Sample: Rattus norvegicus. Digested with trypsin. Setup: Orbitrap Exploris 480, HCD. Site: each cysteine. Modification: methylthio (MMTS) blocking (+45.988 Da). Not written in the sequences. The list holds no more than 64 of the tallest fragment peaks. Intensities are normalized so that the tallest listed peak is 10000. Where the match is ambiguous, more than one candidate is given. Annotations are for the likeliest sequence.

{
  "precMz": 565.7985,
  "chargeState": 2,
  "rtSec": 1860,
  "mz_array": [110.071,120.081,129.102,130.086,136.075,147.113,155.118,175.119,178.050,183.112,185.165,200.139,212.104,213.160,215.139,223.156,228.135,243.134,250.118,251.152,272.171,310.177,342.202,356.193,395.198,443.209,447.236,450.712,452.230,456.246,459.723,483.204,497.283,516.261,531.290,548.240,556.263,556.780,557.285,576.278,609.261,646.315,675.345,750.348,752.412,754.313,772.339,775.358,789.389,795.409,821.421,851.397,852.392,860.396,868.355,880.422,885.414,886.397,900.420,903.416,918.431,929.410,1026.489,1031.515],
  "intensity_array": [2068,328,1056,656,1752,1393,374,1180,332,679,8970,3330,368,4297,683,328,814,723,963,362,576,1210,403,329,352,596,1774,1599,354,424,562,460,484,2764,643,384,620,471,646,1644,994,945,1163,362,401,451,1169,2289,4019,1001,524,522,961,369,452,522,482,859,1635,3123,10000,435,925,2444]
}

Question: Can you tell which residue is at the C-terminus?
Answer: K, lysine.

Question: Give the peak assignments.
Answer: 147.113 -> y1 +K | 310.177 -> y2 +Y | 447.236 -> y3 +H | 576.278 -> y4 +E | 675.345 -> y5 +V | 789.389 -> y6 +N | 395.198 -> y6^2 | 918.431 -> y7 +E | 459.723 -> y7^2 | 1031.515 -> y8 +L | 516.261 -> y8^2 | 213.160 -> b2 +VL | 342.202 -> b3 +E | 456.246 -> b4 +N | 821.421 -> b7 +VEH | 129.102 -> y1-H2O | 130.086 -> y1-NH3 | 900.420 -> y7-H2O | 450.712 -> y7-H2O^2 | 185.165 -> a2 | 557.285 -> p-NH3^2 | 215.139 -> internal LE-CO | 243.134 -> internal LE | 110.071 -> imm H | 136.075 -> imm Y

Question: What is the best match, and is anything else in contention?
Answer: VLENVEHYK (99%)

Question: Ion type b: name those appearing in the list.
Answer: b2, b3, b4 and b7.

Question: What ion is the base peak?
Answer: That peak, m/z 918.431, is y7: the last 7 residues (ENVEHYK), charge 1+.

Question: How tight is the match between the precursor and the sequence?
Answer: Calculation gives m/z 565.7957, hence an error of +5.0 ppm.